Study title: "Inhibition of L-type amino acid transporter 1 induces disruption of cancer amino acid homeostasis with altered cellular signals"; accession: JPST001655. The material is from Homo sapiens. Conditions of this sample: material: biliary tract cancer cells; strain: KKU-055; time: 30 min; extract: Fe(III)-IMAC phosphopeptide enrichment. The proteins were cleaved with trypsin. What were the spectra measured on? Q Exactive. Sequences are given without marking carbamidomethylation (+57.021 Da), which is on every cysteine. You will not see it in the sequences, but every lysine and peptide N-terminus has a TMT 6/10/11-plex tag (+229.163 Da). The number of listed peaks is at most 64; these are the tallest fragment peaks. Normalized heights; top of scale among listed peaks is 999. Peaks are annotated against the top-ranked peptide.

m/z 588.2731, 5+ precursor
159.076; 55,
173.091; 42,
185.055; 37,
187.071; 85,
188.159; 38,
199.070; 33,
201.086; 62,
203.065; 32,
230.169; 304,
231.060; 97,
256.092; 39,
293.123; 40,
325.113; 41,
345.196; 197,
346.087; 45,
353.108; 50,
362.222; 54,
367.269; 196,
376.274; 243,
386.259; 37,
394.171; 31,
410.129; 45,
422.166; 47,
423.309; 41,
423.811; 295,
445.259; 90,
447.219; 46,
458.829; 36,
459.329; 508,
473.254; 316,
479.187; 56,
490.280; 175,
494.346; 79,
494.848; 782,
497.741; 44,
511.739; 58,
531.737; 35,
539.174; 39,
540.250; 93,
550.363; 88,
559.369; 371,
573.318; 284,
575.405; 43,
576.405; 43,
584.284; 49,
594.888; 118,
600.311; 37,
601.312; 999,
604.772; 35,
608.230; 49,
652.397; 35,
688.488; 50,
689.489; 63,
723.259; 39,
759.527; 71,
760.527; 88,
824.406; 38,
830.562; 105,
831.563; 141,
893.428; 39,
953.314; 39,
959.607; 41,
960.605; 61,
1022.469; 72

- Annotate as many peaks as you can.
  601.312 (b3) | 494.848 (y5++) | 459.329 (y4++) | 559.369 (y6++) | 473.254 (b2) | 230.169 (whole tag) | 423.811 (y3++) | 573.318 (a3) | 376.274 (y1) | 345.196 (b1) | 367.269 (y2++) | 594.888 (y7++) | 231.060 (int. DD) | 445.259 (a2) | 550.363 (y6-H2O++) | 187.071 (int. EG) | 201.086 (int. AE) | 159.076 (int. EG-CO) | 584.284 (b3-NH3) | 346.087 (int. DDD) | 173.091 (int. AE-CO) | 824.406 (b6-H3PO4) | 652.397 (y8++) | 203.065 (int. DD-CO)

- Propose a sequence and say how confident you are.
  DQQPS(ph)GS(ph)EGEDDDAEAALKK
ID confidence: almost certain
Alternatives: n/a